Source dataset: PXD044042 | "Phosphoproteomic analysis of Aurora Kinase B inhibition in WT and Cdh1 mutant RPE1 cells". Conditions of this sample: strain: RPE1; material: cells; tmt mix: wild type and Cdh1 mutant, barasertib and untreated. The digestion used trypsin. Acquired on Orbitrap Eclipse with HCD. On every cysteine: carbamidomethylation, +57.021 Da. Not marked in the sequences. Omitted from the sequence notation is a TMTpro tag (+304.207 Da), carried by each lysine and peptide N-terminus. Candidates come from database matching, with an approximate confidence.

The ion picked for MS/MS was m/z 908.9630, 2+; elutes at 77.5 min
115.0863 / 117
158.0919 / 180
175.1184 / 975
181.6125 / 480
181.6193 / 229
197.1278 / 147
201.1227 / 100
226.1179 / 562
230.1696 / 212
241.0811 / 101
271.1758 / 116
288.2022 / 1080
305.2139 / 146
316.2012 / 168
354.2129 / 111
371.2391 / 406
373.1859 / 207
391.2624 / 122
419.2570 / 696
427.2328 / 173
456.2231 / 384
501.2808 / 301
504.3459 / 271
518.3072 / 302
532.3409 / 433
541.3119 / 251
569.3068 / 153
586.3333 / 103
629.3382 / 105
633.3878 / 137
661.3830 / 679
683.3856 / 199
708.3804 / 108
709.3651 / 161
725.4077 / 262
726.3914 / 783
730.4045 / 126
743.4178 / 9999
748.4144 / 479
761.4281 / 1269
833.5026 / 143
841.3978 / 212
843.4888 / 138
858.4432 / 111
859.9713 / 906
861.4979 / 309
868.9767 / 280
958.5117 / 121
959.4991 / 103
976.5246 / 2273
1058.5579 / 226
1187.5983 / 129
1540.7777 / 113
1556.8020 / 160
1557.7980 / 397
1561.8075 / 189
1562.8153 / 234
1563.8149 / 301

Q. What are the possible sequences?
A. NLESIDPQFT(ph)IR, 0.99

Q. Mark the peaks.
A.
ion	m/z
y1	175.1184
y2	288.2022
y6	841.3978
b1	419.2570
b2	532.3409
b3	661.3830
b4	748.4144
b5	861.4979
b6	976.5246
y1-NH3	158.0919
y2-NH3	271.1758
y3-H3PO4	371.2391
y4-H3PO4	518.3072
y6-H3PO4	743.4178
y7-H3PO4	858.4432
y9-H3PO4	1058.5579
y10-H3PO4	1187.5983
b4-H2O	730.4045
b5-H2O	843.4888
b6-H2O	958.5117
b6-NH3	959.4991
a1	391.2624
a2	504.3459
a3	633.3878
a5	833.5026
prec-H3PO4++	859.9713
int(SI)	201.1227
int(PQ)	226.1179
int(PQF)	373.1859
whole tag	305.2139

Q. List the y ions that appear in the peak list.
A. y1, y2 and y6.

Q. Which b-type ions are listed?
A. b1, b2, b3, b4, b5 and b6.

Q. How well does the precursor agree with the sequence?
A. Taking 908.9619 as the calculated m/z, the error equals +1.2 ppm.

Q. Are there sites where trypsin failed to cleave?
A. No missed cleavages.